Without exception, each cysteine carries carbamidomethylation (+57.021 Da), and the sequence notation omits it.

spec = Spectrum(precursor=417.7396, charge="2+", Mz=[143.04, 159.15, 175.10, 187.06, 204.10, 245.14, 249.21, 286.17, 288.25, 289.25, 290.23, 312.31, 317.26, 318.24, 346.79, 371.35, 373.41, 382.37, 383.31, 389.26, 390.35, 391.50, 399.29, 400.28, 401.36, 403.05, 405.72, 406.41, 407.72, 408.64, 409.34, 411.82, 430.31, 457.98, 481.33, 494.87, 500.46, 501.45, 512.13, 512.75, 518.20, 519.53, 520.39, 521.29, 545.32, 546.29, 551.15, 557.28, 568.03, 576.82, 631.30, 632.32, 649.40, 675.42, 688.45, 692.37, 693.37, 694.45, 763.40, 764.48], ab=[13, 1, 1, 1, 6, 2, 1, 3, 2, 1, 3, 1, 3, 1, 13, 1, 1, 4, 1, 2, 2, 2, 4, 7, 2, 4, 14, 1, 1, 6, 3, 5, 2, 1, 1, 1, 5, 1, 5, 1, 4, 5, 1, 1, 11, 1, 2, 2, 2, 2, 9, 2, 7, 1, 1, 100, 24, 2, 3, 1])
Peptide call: AAFDIIGK - confident
Mods: none | Formula: C39H63N9O11 | Calculated mass: 833.4647 Da | Explained intensity: 64% | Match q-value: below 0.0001 | Neutral mass: 833.465 Da
Identified fragments:
- y6, 692.37
- y6 isotope, 693.37
- b2, 143.04
- y6(2+), 346.79
- y5, 545.32
- b6, 631.30
- y2, 204.10
- y7(2+), 382.37
- b5, 518.20
- b3, 290.23
- y3, 317.26
- y7, 763.40
- y4, 430.31
- b6 isotope, 632.32
- y5 isotope, 546.29
- y7 isotope, 764.48

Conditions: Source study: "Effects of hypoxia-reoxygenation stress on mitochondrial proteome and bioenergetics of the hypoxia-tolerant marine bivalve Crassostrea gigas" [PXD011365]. In terms of species, the sample is from Magallana gigas. Conditions of this sample: material: gill mitochondria; extract: phosphoprotein-enriched mitochondrial proteins. Proteolysis: trypsin. Low-resolution MS/MS; allow 0.5 m/z on fragment masses.